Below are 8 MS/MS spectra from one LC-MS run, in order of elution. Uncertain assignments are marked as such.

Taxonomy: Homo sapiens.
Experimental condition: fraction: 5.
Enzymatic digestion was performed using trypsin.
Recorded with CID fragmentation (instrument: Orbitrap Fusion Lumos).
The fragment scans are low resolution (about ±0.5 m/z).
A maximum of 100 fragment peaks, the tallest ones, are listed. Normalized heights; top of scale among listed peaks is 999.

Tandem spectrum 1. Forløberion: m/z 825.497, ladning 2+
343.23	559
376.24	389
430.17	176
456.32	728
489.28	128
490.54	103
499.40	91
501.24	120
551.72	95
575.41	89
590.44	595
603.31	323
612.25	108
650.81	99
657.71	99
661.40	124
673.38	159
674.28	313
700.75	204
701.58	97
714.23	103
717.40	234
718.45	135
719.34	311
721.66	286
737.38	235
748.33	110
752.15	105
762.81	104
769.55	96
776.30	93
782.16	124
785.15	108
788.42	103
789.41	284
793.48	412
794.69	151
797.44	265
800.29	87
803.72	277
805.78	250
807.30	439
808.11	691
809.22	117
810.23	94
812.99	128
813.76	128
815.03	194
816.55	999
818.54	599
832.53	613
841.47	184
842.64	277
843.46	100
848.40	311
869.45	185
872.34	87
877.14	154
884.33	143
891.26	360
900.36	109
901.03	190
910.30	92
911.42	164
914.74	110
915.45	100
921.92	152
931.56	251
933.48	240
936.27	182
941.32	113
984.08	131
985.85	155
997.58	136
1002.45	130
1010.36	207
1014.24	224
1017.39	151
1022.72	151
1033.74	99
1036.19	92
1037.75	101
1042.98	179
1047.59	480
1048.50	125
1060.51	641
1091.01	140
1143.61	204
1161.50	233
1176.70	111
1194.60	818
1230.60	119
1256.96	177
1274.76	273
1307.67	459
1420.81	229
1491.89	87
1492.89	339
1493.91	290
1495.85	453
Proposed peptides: {"[+229.1629]-LLFNDVQ[+0.9840]TLK[+229.1629]": "high"}
Matched intensity: 40%; From protein: Plectin (PLEC, Q15149); Species: Homo sapiens
Peak labels:
- 376.24: y1
- 489.28: y2
- 590.44: y3
- 719.34: y4
- 818.54: y5
- 933.48: y6
- 1047.59: y7
- 1194.60: y8
- 1307.67: y9
- 343.23: b1
- 456.32: b2
- 603.31: b3
- 717.40: b4
- 832.53: b5
- 931.56: b6
- 1060.51: b7
- 1274.76: b9
- 1143.61: b8-H2O
- 575.41: a3
- 816.55: precursor-H2O++
- 718.45: b4 isotope
- 1048.50: y7 isotope

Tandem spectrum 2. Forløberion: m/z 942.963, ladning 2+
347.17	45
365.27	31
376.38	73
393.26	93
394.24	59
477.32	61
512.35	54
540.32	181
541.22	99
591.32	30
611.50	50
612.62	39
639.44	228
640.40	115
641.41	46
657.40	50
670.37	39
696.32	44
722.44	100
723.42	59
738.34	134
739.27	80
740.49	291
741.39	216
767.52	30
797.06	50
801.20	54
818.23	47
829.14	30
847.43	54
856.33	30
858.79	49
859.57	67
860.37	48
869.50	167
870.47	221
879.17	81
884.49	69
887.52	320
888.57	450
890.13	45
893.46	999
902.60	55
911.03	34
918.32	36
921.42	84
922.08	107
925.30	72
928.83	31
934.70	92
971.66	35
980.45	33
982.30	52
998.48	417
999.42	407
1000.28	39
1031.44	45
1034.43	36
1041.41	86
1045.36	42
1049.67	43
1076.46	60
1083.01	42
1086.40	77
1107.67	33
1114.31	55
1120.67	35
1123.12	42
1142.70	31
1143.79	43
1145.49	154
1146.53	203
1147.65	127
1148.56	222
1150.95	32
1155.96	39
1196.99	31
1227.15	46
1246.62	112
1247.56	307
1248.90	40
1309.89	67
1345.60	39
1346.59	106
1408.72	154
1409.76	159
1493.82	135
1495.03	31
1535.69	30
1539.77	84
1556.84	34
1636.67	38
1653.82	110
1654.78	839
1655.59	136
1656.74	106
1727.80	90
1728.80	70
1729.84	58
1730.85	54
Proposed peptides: none found

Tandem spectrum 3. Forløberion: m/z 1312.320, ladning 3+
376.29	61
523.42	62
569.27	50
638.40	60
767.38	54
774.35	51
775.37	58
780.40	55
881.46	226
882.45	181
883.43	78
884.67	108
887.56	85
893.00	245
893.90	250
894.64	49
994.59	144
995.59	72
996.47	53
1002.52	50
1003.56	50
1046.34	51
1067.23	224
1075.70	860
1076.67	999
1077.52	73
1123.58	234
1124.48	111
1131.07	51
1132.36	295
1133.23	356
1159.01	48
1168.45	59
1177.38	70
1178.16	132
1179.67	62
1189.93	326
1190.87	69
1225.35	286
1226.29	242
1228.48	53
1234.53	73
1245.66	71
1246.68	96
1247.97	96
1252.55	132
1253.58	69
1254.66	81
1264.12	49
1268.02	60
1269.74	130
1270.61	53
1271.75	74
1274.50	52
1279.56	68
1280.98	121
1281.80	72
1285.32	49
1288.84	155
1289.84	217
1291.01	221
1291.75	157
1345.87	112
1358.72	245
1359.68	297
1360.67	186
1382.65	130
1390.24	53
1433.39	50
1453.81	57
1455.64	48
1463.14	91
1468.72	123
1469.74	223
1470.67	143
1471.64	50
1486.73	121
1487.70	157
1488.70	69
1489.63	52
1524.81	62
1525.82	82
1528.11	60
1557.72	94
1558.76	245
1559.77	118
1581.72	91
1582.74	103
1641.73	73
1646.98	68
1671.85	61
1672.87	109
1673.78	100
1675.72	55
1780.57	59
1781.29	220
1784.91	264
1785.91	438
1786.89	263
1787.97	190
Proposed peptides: {"[+229.1629]-SAGTVELDDQIQANLPDEQVLSEEEIDEN[+0.9840]FK[+229.1629]": "medium", "[+229.1629]-SAGTVELDDQIQANLPDEQVLSEEEIDENFK[+229.1629] picked at isotope +1": "very low"}
From protein: Calpain-1 catalytic subunit (CAPN1, P07384); Species: Homo sapiens
Peak labels (top candidate):
- 376.29: y1
- 523.42: y2
- 638.40: y3
- 767.38: y4
- 1382.65: y9
- 1469.74: y10
- 1582.74: y11
- 1075.70: y16++
- 1189.93: y18++
- 1225.35: y19++
- 1345.87: y21++
- 1524.81: y24++
- 1581.72: y25++
- 774.35: b6
- 887.56: b7
- 1002.52: b8
- 1245.66: b10
- 1358.72: b11
- 1486.73: b12
- 1557.72: b13
- 1671.85: b14
- 1784.91: b15
- 893.00: b15++
- 1177.38: b20++
- 1780.57: b30++
- 1067.23: y16-H2O++
- 1123.58: y17-H2O++
- 1468.72: b12-H2O

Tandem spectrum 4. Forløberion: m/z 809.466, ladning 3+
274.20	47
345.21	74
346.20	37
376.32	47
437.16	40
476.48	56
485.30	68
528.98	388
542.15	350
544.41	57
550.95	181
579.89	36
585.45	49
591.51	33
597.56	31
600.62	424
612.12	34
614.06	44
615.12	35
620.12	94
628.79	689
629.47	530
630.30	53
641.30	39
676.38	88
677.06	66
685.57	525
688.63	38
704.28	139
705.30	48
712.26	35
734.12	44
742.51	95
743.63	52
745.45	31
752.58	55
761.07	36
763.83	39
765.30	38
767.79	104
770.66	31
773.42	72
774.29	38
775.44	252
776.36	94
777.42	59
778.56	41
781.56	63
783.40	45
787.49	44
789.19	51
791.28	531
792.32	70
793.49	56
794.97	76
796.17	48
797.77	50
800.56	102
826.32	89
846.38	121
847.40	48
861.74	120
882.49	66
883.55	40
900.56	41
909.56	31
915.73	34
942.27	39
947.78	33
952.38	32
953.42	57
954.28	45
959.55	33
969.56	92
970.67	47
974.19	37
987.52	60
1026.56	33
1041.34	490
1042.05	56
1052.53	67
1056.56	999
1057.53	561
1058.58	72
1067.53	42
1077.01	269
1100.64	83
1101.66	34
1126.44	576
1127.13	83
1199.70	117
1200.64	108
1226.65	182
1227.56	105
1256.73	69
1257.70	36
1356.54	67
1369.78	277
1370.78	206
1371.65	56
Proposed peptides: {"[+229.1629]-LTAINGTSLVGLPLAAC[+57.0215]QAAVR picked at isotope +1": "high"}
Matched intensity: 63%; From protein: Amyloid-beta A4 precursor protein-binding family A member 3 (APBA3, O96018); Species: Homo sapiens
Peak labels:
- 274.20: y2
- 345.21: y3
- 544.41: y5
- 704.28: y6
- 775.44: y7
- 846.38: y8
- 1056.56: y10
- 528.98: y10++
- 585.45: y11++
- 1226.65: y12
- 1042.05: y21++
- 742.51: b5
- 900.56: b7
- 987.52: b8
- 1100.64: b9
- 550.95: b9++
- 1199.70: b10
- 1256.73: b11
- 628.79: b11++
- 1369.78: b12
- 685.57: b12++
- 826.32: b15++
- 861.74: b16++
- 1041.34: b19++
- 1077.01: b20++
- 1126.44: b21++
- 882.49: b7-H2O
- 969.56: b8-H2O
- 620.12: b11-H2O++
- 676.38: b12-H2O++
- 705.30: y6 isotope
- 743.63: b5 isotope
- 776.36: y7 isotope
- 847.40: y8 isotope
- 970.67: b8-H2O isotope
- 1057.53: y10 isotope
- 1101.66: b9 isotope
- 1200.64: b10 isotope
- 1227.56: y12 isotope
- 1257.70: b11 isotope
- 1370.78: b12 isotope

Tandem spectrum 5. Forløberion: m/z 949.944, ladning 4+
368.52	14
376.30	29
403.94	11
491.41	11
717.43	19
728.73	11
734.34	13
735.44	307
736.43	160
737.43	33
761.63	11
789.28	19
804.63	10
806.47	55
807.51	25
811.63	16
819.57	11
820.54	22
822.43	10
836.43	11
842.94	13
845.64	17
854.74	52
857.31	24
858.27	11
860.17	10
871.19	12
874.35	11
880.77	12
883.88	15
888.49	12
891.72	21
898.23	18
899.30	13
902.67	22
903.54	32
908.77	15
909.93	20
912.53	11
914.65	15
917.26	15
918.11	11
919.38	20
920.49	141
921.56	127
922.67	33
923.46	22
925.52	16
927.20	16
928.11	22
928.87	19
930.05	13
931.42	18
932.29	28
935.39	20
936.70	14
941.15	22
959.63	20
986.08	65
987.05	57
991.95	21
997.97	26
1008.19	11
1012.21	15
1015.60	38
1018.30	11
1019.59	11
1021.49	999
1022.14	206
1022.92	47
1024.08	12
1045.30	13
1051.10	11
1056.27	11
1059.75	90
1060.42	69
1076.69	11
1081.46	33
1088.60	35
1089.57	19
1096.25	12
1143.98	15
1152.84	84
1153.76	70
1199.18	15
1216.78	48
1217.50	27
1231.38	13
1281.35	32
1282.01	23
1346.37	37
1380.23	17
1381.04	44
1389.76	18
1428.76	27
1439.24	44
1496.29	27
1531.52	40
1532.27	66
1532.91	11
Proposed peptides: {"[+229.1629]-MTSAFIDHFGFNDEEFGEQEESVNAPFDK[+229.1629] picked at isotope +1": "medium", "[+229.1629]-MTSAFIDHFGFN[+0.9840]DEEFGEQEESVNAPFDK[+229.1629]": "very low"}
From protein: Serine/threonine-protein phosphatase 6 regulatory subunit 1 (PPP6R1, Q9UPN7); Species: Homo sapiens
Peak labels (top candidate):
- 376.30: y1
- 735.44: y4
- 806.47: y5
- 920.49: y6
- 986.08: b15++
- 1152.84: b18++
- 1216.78: b19++
- 1281.35: b20++
- 1531.52: b25++
- 903.54: y6-NH3
- 1059.75: b16++ or y25+++
- 736.43: y4 isotope
- 807.51: y5 isotope

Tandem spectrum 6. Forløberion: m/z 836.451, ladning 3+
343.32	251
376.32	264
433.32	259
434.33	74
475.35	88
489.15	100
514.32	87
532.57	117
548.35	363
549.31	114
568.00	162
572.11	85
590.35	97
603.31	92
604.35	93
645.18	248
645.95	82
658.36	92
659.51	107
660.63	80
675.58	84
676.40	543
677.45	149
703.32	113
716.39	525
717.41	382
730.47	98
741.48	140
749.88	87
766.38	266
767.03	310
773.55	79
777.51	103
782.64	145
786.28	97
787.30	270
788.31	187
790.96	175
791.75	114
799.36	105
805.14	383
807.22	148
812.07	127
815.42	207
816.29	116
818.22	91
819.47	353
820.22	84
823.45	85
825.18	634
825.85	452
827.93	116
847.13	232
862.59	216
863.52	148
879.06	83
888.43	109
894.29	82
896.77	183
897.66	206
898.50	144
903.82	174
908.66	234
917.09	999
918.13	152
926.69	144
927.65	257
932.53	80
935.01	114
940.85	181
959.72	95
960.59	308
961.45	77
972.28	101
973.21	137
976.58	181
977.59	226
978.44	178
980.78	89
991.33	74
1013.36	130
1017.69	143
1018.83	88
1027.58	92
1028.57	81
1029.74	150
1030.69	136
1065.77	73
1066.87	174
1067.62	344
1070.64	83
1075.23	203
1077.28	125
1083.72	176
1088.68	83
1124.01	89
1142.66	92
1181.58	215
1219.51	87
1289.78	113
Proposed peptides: {"[+229.1629]-IPYLPITN[+0.9840]FNQNWQDGK[+229.1629]": "medium", "[+229.1629]-IPYLPITNFNQN[+0.9840]WQDGK[+229.1629]": "very low", "[+229.1629]-IPYLPITNFN[+0.9840]QNWQDGK[+229.1629]": "very low"}
From protein: Filamin-B (FLNB, O75369); Species: Homo sapiens
Peak labels (top candidate):
- 376.32: y1
- 433.32: y2
- 548.35: y3
- 676.40: y4
- 862.59: y5
- 976.58: y6
- 896.77: y13++
- 343.32: b1
- 603.31: b3
- 716.39: b4
- 926.69: b6
- 1027.58: b7
- 1142.66: b8
- 572.11: b8++
- 1289.78: b9
- 823.45: b12++
- 980.78: b14++
- 658.36: y4-H2O
- 434.33: y2 isotope
- 549.31: y3 isotope
- 677.45: y4 isotope
- 863.52: y5 isotope

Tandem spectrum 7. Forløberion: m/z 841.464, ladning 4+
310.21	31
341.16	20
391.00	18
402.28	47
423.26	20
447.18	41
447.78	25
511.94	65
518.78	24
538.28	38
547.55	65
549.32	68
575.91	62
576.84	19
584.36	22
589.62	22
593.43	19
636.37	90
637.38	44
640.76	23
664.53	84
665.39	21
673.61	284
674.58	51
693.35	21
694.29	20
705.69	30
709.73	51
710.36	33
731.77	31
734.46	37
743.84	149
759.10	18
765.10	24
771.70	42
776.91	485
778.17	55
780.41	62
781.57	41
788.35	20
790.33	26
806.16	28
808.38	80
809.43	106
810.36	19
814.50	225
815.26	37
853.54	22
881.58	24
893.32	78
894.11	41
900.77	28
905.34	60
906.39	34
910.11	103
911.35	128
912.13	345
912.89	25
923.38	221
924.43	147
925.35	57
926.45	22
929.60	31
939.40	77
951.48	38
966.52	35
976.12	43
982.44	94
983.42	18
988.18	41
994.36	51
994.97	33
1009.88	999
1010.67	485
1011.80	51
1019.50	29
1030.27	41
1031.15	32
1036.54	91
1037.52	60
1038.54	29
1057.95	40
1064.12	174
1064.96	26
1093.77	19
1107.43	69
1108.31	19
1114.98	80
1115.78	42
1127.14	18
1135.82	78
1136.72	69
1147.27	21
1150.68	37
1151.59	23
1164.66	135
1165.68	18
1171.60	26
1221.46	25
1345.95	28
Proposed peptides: {"[+229.1629]-AAPDPVLEAGPVAHGPLPVPLVLDN[+0.9840]GSFQVR": "fairly high"}
Matched intensity: 36%; From protein: Actin-related protein 5 (ACTR5, Q9H9F9); Species: Homo sapiens
Peak labels:
- 402.28: y3
- 549.32: y4
- 636.37: y5
- 693.35: y6
- 808.38: y7
- 923.38: y8
- 1036.54: y9
- 673.61: y12++
- 584.36: b4
- 780.41: b6
- 1150.68: b10
- 911.35: b17++
- 1009.88: b19++
- 1114.98: b21++
- 1164.66: b22++
- 1019.50: y9-NH3
- 637.38: y5 isotope
- 924.43: y8 isotope
- 1037.52: y9 isotope
- 1151.59: b10 isotope

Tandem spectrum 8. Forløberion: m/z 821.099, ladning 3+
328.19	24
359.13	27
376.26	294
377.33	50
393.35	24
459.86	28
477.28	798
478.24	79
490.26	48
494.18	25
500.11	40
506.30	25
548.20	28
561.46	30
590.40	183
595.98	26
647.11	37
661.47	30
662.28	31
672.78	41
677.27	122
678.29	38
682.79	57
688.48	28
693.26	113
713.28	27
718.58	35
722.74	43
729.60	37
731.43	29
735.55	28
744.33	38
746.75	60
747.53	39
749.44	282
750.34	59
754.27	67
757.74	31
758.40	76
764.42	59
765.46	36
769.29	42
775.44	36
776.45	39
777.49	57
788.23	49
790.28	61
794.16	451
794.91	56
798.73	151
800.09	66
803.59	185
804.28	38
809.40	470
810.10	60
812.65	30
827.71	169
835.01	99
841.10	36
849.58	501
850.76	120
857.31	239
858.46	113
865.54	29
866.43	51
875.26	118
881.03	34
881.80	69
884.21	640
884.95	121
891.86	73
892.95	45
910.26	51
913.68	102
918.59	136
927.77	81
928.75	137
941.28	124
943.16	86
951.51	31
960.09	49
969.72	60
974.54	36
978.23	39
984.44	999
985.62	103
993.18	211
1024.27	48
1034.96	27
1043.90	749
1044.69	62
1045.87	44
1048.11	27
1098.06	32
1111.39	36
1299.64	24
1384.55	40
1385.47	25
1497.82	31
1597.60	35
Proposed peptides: {"[+229.1629]-EM[+15.9949]SC[+47.9847]IAEDVIIVTSSLTK[+229.1629]": "fairly high"}
Matched intensity: 58%; From protein: Coatomer subunit gamma-1 (COPG1, Q9Y678); Species: Homo sapiens
Peak labels:
- 376.26: y1
- 477.28: y2
- 590.40: y3
- 677.27: y4
- 764.42: y5
- 865.54: y6
- 595.98: y9++
- 506.30: b2
- 744.33: b4
- 857.31: b5
- 1384.55: b10
- 693.26: b10++
- 1497.82: b11
- 749.44: b11++
- 798.73: b12++
- 849.58: b13++
- 993.18: b16++
- 1043.90: b17++
- 794.16: y13-H2O++
- 884.21: b14-H2O++
- 984.44: b16-H2O++
- 377.33: y1 isotope
- 678.29: y4 isotope
- 765.46: y5 isotope
- 858.46: b5 isotope
- 1385.47: b10 isotope